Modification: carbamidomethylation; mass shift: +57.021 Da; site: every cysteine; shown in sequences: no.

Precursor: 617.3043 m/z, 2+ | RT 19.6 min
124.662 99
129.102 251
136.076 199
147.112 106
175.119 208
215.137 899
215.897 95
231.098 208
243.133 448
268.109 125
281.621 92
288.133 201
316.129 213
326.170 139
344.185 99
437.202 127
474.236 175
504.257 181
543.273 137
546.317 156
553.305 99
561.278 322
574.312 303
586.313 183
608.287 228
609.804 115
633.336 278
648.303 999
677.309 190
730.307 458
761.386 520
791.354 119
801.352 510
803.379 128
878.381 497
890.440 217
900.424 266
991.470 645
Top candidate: ELTELSSGNQR - confident
Modifications: none | Chemical formula: C49H84N16O21 | Calculated monoisotopic mass: 1232.5997 Da | Mass error: -4.6 ppm | Explained intensity: 52% | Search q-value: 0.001 | Species: Caenorhabditis elegans | Precursor neutral mass: 1232.594 Da
Fragment ions:
124.662 99 ?
129.102 251 ?
136.076 199 ?
147.112 106 ?
175.119 208 y1
215.137 899 a2
215.897 95 ?
231.098 208 int(TE)
243.133 448 b2
268.109 125 ?
281.621 92 ?
288.133 201 ?
316.129 213 ?
326.170 139 b3-H2O
344.185 99 b3
437.202 127 y8-NH3 2+
474.236 175 y4
504.257 181 ?
543.273 137 y5-H2O
546.317 156 ?
553.305 99 ?
561.278 322 y5
574.312 303 ?
586.313 183 b5
608.287 228 ?
609.804 115 ?
633.336 278 ?
648.303 999 y6
677.309 190 ?
730.307 458 ?
761.386 520 y7
791.354 119 ?
801.352 510 ?
803.379 128 ?
878.381 497 ?
890.440 217 y8
900.424 266 ?
991.470 645 y9

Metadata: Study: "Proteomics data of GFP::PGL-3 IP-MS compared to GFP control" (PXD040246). Derived from Caenorhabditis elegans. Conditions of this sample: material: embryos; treatment: heat stress (26 °C); extract: GFP-Trap immunoprecipitation. The peptides result from digestion with trypsin. MS instrument: Orbitrap Exploris 480 | fragmentation: HCD.